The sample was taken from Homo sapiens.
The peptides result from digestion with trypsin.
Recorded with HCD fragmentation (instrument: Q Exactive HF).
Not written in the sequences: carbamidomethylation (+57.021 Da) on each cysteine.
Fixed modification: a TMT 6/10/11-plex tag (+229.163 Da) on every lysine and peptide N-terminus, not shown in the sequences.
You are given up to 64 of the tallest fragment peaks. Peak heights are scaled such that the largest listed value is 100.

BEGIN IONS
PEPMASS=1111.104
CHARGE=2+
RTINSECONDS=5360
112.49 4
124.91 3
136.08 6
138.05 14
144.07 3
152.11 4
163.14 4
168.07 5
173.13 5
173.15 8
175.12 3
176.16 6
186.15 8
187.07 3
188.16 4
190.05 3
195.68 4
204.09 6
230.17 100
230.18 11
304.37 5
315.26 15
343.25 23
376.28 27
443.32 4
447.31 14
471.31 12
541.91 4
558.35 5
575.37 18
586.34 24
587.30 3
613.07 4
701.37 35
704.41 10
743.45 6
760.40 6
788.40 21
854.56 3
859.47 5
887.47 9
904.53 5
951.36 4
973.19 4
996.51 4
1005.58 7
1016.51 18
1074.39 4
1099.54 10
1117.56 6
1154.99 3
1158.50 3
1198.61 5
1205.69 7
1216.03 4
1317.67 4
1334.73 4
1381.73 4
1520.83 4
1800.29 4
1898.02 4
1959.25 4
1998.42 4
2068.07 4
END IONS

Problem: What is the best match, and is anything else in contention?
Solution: {"LQDDSVETVTSIEQAK": "confident, 99%"}

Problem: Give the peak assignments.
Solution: y1+ +K = 376.28 | y2+ +A = 447.31 | y3+ +Q = 575.37 | y4+ +E = 704.41 | y6+ +SI = 904.53 | y7+ +T = 1005.58 | y9+ +TV = 1205.69 | y10+ +E = 1334.73 | y12+ +SV = 1520.83 | b1+ +L = 343.25 | b2+ +Q = 471.31 | b3+ +D = 586.34 | b4+ +D = 701.37 | b5+ +S = 788.40 | b6+ +V = 887.47 | b7+ +E = 1016.51 | b8+ +T = 1117.56 | b10+ +VT = 1317.67 | b8-H2O+ = 1099.54 | b9-H2O+ = 1198.61 | a1+ = 315.26 | a2+ = 443.32 | a3+ = 558.35 | a5+ = 760.40 | a6+ = 859.47 | cleaved tag = 230.17

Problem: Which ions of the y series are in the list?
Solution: y1, y2, y3, y4, y6, y7, y9, y10 and y12.

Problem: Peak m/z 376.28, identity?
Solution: The annotation at m/z 376.28 is y1+, which stands for the last residue (K), charge 1+.

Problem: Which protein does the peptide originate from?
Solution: Protein farnesyltransferase subunit beta (FNTB, P49356), residues 35 to 50.

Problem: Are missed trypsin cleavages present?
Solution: There are none.